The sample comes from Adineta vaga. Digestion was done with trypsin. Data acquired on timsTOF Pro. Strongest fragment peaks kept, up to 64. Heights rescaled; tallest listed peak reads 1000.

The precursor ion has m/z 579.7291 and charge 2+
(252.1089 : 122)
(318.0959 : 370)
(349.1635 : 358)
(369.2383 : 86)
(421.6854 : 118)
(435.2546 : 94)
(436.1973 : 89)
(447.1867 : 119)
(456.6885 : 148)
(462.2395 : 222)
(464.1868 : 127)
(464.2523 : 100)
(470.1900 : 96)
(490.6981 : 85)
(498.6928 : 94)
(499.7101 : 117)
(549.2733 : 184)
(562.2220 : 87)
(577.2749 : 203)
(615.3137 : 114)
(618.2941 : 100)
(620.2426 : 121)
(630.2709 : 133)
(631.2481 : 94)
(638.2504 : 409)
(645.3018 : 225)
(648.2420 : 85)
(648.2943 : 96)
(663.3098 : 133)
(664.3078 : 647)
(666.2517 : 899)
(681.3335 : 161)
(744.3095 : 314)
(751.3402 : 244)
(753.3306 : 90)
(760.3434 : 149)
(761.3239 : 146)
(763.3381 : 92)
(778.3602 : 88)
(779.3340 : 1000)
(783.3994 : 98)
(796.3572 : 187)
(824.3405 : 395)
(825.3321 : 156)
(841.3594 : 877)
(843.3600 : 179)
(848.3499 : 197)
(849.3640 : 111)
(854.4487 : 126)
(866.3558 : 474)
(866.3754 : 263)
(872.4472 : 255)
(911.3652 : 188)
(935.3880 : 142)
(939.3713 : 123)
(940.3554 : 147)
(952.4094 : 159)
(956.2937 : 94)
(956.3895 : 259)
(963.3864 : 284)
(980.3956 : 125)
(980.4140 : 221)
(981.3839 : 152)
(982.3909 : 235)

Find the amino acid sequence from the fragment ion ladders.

In neutral form, the 2+ precursor at m/z 579.7291 has a mass of 1157.444 Da.

The y-ion series, read from the C-terminus, with a start of 19.018 (water plus a proton):
y ion 630.2709: +611.2531 = a gap (residues unknown)
y ion 744.3095: +114.0386 = N
y ion 841.3594: +97.0499 = P
y ion 956.3895: +115.0301 = D
Subtract the last y ion from the whole peptide (MH+): 202.06 = possibly A + M, or D + S (order not shown)

Take a proton (1.007) as the start and read the b series from the N-terminus:
b ion 318.0959: +317.0886 = a gap (residues unknown)
b ion 666.2517: +348.1558 = a gap (residues unknown)
b ion 779.3340: +113.0823 = L/I
b ion 866.3558: +87.0218 = S
b ion 980.4140: +114.0582 = N
Last b ion to MH+ minus water: 160.03 = C(+57.02)

b 666.2517 plus y 630.2709 differs from the neutral mass plus two protons by 137.06 = H

Putting the steps together: <202.06>DPNHLSNC[Carbamidomethyl]. This is not a full sequence. L stands for leucine or isoleucine, which have the same mass.

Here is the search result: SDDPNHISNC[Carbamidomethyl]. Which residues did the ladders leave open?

202.06 Da is SD, whose residues add up to 202.059.
Its calculated mass is 1157.441 Da, and the precursor gives 1157.444.

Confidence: 0.99
Assigned peaks: int. NH = 252.1089, b3 = 318.0959, int. PNH = 349.1635, int. DPNH = 464.1868, y8-NH3^2 = 470.1900, b9^2 = 490.6981, y5 = 630.2709, a6 = 638.2504, b6-H2O = 648.2420, b6 = 666.2517, y6 = 744.3095, a7 = 751.3402, b7-H2O = 761.3239, b7 = 779.3340, y7-NH3 = 824.3405, y7 = 841.3594, b8-H2O = 848.3499, b8 = 866.3558, y8-NH3 = 939.3713, a9 = 952.4094, y8 = 956.3895, b9-NH3 = 963.3864, b9 = 980.4140